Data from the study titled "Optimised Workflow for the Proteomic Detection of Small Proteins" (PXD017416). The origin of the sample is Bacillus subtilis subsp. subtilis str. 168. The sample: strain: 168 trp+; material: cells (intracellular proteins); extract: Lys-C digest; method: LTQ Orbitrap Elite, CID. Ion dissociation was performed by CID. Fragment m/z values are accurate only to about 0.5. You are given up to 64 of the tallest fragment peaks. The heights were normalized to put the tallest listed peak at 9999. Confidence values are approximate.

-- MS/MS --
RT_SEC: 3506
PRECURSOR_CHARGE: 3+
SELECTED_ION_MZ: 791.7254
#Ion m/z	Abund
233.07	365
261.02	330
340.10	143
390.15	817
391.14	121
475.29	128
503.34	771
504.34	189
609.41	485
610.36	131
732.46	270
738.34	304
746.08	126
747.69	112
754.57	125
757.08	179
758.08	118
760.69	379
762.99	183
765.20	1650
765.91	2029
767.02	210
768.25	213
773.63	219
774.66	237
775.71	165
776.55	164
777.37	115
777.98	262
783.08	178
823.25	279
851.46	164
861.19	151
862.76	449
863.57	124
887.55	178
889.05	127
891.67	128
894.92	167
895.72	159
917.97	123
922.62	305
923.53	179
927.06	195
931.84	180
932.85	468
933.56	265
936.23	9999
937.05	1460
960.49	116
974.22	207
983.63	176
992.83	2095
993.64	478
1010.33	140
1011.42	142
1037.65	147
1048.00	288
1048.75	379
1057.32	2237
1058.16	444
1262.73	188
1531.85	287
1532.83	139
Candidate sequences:
1) (+26)-AYELPELPYAYDALEPHIDK (80%)
2) none of these (20%)
Observed mass: 2372.154 Da
Fragment assignments:
609.41: y5
738.34: y6
1531.85: y13
765.91: y13++
823.25: y14++
936.23: y16++
992.83: y17++
1057.32: y18++
261.02: b2
390.15: b3
503.34: b4
233.07: a2
391.14: b3 isotope
504.34: b4 isotope
610.36: y5 isotope
1532.83: y13 isotope